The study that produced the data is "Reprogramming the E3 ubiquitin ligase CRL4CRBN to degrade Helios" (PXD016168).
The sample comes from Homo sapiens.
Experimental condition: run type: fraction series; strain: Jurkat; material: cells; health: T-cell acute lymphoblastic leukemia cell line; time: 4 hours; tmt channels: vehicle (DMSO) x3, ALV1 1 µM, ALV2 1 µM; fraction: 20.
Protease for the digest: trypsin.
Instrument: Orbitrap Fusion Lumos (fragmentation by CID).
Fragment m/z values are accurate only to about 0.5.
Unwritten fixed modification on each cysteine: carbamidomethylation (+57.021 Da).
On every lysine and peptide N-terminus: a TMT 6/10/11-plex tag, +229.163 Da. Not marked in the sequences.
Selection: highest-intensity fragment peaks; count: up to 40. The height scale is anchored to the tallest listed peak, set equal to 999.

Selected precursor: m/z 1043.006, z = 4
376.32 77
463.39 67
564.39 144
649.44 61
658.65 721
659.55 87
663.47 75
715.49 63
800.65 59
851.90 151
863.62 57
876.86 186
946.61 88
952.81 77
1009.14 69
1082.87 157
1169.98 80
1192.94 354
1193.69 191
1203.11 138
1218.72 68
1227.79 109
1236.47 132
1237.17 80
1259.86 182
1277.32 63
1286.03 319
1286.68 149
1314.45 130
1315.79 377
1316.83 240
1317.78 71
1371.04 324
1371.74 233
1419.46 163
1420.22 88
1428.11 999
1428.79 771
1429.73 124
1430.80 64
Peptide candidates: {"PAEGNPTDQAGFSEDRDFGYSVGLNPPEEEAVTSK": "90%"}
Share of listed intensity explained: 61%
Protein: Ankyrin repeat and LEM domain-containing protein 2 (ANKLE2, Q86XL3)
Location: 140-174
Organism: Homo sapiens
Precursor neutral mass: 4167.995 Da
Residues the ladder does not order: P1-D17, G19-Y20, P27-E29, E30-A31
Assigned peaks: y1 376.32, y2 463.39, y3 564.39, y10^2+ 658.65, y4 663.47, y11^2+ 715.49, y13^2+ 800.65, y6 863.62, b17^2+ 1009.14, b18^2+ 1082.87, b20^2+ 1192.94, b10-NH3 1193.69, y9 1218.72, b21^2+ 1236.47, b22^2+ 1286.03, b23^2+ 1314.45, y10 1315.79, y10 isotope 1316.83, b24^2+ 1371.04, b25^2+ 1428.11